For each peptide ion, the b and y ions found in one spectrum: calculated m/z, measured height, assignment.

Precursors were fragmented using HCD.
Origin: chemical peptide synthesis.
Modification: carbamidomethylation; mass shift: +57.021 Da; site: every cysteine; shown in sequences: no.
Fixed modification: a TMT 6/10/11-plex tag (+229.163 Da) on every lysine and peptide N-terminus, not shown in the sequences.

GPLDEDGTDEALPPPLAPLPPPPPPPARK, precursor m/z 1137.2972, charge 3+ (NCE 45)
mz 612.355 intensity 10000 "b4"
mz 1088.678 intensity 7002 "y8"
mz 856.425 intensity 6699 "b6"
mz 1129.521 intensity 6401 "b9"
mz 496.316 intensity 5601 "y7^2"
mz 991.625 intensity 5200 "y7"
mz 1258.564 intensity 4900 "b10"
mz 894.572 intensity 4800 "y6"
mz 1282.783 intensity 4700 "y10"
mz 1185.731 intensity 3999 "y9"
mz 544.843 intensity 3401 "y8^2"
mz 447.790 intensity 3201 "y6^2"
mz 1329.601 intensity 3201 "b11"
mz 497.328 intensity 2800 "b3"
mz 287.192 intensity 2600 "b1"
mz 741.398 intensity 2600 "b5"
mz 376.276 intensity 2500 "y1"
mz 797.519 intensity 1801 "y5"
mz 1492.920 intensity 1700 "y12"
mz 913.446 intensity 1300 "b7"
mz 1014.494 intensity 1300 "b8"
mz 593.369 intensity 1100 "y9^2"
mz 399.263 intensity 1000 "y5^2"
mz 700.467 intensity 800 "y4"
mz 1442.685 intensity 800 "b12"
mz 384.244 intensity 500 "b2"
mz 1395.867 intensity 400 "y11"
mz 641.895 intensity 300 "y10^2"
mz 532.377 intensity 200 "y2"
mz 1563.957 intensity 200 "y13"
mz 1774.094 intensity 200 "y15"

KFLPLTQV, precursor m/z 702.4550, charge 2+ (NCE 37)
mz 529.362 intensity 10000 "b5^2"
mz 579.886 intensity 6842 "b6^2"
mz 847.581 intensity 5968 "b3"
mz 587.428 intensity 5266 "b1"
mz 734.497 intensity 4036 "b2"
mz 472.820 intensity 3685 "b4^2"
mz 643.915 intensity 3685 "b7^2"
mz 1057.717 intensity 1754 "b5"
mz 557.329 intensity 1580 "y5"
mz 246.145 intensity 1229 "y2"
mz 347.193 intensity 1229 "y3"
mz 1158.765 intensity 702 "b6"
mz 670.413 intensity 351 "y6"
mz 944.633 intensity 351 "b4"
mz 118.086 intensity 176 "y1"

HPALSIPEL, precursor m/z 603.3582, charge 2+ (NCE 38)
mz 367.229 intensity 10000 "b1"
mz 358.197 intensity 8999 "y3"
mz 735.435 intensity 7100 "b5"
mz 368.221 intensity 2900 "b5^2"
mz 648.403 intensity 2700 "b4"
mz 535.319 intensity 2200 "b3"
mz 324.705 intensity 1700 "b4^2"
mz 848.519 intensity 1600 "b6"
mz 261.145 intensity 1100 "y2"
mz 464.282 intensity 500 "b2"
mz 132.102 intensity 300 "y1"
mz 471.281 intensity 100 "y4"

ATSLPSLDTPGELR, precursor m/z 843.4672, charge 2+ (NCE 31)
mz 672.367 intensity 10000 "y6"
mz 1014.567 intensity 6401 "b8"
mz 602.371 intensity 6201 "b4"
mz 1084.563 intensity 5601 "y10"
mz 489.287 intensity 2600 "b3"
mz 288.203 intensity 2500 "y2"
mz 301.207 intensity 1801 "b1"
mz 1385.727 intensity 1400 "y13"
mz 175.119 intensity 1300 "y1"
mz 1115.615 intensity 1300 "b9"
mz 402.255 intensity 1200 "b2"
mz 571.320 intensity 1100 "y5"
mz 1398.731 intensity 1100 "b12"
mz 1284.679 intensity 900 "y12"
mz 1197.647 intensity 700 "y11"
mz 786.456 intensity 500 "b6"
mz 899.540 intensity 500 "b7"
mz 787.394 intensity 400 "y7"
mz 1511.815 intensity 400 "b13"
mz 542.785 intensity 300 "y10^2"
mz 987.511 intensity 300 "y9"